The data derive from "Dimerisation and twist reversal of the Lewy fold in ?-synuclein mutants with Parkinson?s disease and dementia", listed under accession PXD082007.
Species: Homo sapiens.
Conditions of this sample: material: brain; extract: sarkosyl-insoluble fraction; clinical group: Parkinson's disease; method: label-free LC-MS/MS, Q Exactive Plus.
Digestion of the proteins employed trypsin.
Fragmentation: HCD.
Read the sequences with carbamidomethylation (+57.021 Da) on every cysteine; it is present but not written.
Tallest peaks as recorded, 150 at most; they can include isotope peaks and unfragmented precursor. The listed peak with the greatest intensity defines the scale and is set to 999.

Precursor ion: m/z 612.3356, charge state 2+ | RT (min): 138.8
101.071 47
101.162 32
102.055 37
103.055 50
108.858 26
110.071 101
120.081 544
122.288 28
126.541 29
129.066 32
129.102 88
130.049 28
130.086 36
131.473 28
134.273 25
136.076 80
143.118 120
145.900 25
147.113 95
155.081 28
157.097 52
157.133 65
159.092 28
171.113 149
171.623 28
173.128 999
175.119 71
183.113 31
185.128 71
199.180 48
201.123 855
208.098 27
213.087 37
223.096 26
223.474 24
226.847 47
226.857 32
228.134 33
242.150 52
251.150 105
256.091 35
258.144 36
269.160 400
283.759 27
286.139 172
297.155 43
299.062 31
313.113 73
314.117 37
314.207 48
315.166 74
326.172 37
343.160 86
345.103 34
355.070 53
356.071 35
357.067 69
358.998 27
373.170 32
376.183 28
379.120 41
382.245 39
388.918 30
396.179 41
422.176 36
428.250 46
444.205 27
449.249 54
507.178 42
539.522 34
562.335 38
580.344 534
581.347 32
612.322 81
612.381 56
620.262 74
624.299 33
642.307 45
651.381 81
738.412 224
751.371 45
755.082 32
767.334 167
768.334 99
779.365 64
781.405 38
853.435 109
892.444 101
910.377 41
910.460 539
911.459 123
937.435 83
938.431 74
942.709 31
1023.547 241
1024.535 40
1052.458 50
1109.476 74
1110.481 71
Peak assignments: 269.16 is y2 +HL; 382.25 is y3 +L; 580.34 is y5 +PT; 651.38 is y6 +A; 738.41 is y7 +S; 853.44 is y8 +D; 910.46 is y9 +G; 1023.55 is y10 +L; 201.12 is b2 +SL; 314.21 is b3 +L; 251.15 is y2-H2O; 562.34 is y5-H2O; 892.44 is y9-H2O; 183.11 is b2-H2O; 173.13 is a2; 143.12 is int. LG-CO; 171.11 is int. LG; 286.14 is int. LGD; 373.17 is int. LGDS; 449.25 is int. PTLH; 110.07 is imm(H); 581.35 is y5 iso1; 911.46 is y9 iso1
Top candidate: SLLGDSAPTLHL
How sure: 0.99
Chemical formula: C54H90N14O18
Calculated mass: 1222.6558 Da
Mass error: +0.7 ppm
Matched intensity: 55%
Backbone bonds with an ion: 8 of 11
Taxon: Homo sapiens
Peptide ends: one end was not made by the enzyme